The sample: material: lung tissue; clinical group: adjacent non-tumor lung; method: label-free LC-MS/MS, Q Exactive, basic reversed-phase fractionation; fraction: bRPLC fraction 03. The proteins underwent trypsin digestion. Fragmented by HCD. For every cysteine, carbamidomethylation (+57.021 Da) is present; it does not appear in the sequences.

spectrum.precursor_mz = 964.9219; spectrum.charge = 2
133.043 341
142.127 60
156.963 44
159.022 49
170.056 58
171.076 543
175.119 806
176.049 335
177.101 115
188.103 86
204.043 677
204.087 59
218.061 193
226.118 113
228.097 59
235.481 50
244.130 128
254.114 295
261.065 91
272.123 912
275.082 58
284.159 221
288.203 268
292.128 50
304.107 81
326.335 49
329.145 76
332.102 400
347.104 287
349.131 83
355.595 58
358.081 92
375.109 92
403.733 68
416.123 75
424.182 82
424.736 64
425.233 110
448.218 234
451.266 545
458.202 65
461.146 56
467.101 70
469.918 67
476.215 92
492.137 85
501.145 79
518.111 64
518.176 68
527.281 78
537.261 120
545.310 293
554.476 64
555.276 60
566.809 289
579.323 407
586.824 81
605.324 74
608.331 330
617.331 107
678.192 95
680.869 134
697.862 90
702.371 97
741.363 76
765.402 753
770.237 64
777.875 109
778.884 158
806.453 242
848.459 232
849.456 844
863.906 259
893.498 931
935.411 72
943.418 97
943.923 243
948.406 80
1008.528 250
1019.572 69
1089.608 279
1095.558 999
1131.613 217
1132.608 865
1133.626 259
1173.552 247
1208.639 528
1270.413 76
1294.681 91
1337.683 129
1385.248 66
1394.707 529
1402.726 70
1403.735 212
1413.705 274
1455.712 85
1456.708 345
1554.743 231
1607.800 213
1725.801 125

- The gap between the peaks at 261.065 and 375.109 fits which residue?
  They sit 114.044 apart, and that matches asparagine (N) (residue mass 114.043).

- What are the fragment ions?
  * 133.043 = C(cam) immonium
* 175.119 = y1
* 176.049 = a1
* 204.043 = b1
* 261.065 = b2
* 288.203 = y2
* 332.102 = int. GNC
* 347.104 = int. CGE
* 358.081 = b3-NH3
* 375.109 = b3
* 451.266 = y3
* 461.146 = int. NCGE
* 518.111 = b4-NH3
* 579.323 = y4
* 697.862 = y11++
* 765.402 = y5
* 777.875 = y12++
* 893.498 = y6
* 1008.528 = y7
* 1095.558 = y8
* 1208.639 = y9
* 1337.683 = y10
* 1394.707 = y11
* 1554.743 = y12
* 1725.801 = y14

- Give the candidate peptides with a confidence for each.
  (carb)-CGNCGEISDKWQYIR (99%)